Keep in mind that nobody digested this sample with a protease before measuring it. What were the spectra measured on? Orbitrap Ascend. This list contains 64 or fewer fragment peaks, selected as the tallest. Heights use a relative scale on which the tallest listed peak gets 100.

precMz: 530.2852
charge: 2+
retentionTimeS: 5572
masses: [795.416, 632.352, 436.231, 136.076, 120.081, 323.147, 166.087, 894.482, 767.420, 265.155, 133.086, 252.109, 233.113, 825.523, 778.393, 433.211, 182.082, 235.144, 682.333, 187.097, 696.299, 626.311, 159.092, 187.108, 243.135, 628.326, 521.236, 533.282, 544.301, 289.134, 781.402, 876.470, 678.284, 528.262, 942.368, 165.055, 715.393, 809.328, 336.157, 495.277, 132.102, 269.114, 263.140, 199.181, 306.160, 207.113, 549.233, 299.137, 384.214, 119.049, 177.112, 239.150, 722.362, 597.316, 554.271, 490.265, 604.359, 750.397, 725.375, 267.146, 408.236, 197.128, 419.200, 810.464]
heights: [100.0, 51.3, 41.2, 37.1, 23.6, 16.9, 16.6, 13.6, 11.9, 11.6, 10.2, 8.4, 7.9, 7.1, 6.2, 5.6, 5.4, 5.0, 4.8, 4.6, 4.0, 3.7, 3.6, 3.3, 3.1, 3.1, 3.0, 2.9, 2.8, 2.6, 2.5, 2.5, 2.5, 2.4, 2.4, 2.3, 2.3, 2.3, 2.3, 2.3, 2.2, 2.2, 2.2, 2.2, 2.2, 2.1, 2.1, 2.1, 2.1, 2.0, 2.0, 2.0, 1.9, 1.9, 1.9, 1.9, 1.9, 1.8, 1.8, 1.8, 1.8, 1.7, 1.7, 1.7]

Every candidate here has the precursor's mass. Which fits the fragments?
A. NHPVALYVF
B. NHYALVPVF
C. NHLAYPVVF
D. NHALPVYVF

D (NHALPVYVF). Per candidate, the matched b and y ions number 6 for A, 5 for B, 6 for C and 10 for D.

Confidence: 0.99
Ion assignments:
- y1 +F, 166.087
- y2 +V, 265.155
- b2 +NH, 252.109
- b3 +A, 323.147
- b4 +L, 436.231
- b5 +P, 533.282
- b5(2+), 267.146
- b6 +V, 632.352
- b7 +Y, 795.416
- b8 +V, 894.482
- b4-NH3, 419.200
- b7-NH3, 778.393
- b8-H2O, 876.470
- a4, 408.236
- a6, 604.359
- a7, 767.420
- int(PV), 197.128
- int(VY-CO), 235.144
- int(VY), 263.140
- immonium F, 120.081
- immonium Y, 136.076
Probable second peptide in the scan: WFPPPPPGY [z=2] - y1 182.082, y3 336.157, y4 433.211, b4 528.262, b6 722.362